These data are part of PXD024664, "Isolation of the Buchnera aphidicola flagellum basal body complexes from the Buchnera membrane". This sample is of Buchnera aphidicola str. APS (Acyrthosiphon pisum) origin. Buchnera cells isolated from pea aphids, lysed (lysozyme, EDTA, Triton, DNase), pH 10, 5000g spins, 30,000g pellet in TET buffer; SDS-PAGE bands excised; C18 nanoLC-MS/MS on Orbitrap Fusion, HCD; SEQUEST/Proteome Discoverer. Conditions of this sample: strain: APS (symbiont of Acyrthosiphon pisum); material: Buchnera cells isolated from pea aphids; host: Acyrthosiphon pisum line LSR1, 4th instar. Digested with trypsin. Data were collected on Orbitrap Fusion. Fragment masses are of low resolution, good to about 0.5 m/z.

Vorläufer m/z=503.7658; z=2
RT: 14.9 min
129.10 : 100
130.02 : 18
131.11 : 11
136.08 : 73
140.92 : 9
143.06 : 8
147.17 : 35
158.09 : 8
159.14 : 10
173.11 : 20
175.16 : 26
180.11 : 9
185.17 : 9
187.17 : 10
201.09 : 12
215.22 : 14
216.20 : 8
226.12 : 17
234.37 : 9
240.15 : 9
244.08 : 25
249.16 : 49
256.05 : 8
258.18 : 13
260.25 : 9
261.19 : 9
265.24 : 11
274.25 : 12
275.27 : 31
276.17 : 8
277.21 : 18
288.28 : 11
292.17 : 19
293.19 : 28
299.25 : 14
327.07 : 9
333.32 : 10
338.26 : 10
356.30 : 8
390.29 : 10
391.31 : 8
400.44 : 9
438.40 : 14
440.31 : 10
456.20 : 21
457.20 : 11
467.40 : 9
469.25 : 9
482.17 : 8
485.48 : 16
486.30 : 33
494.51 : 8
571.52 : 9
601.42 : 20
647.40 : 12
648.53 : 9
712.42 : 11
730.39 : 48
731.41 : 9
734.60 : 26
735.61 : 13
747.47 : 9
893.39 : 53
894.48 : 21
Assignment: IYEYYKK
Confidence in the match: 99%
Calculated monoisotopic mass: 1005.5171 Da
Precursor error: -0.1 ppm
Bonds covered: 6 of 6
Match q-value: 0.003
Protein: Transaldolase (tal, P57194)
Residues: 208-214
Measured neutral mass: 1005.517 Da
Residues whose order the peaks leave open: none
Interpreted peaks: y1 147.17 | y2 275.27 | y3 438.40 | y4 601.42 | y5 730.39 | y6 893.39 | b2 277.21 | y1-H2O 129.10 | y2-NH3 258.18 | y5-H2O 712.42 | a2 249.16 | Y immonium 136.08 | y5 isotope 731.41 | y6 isotope 894.48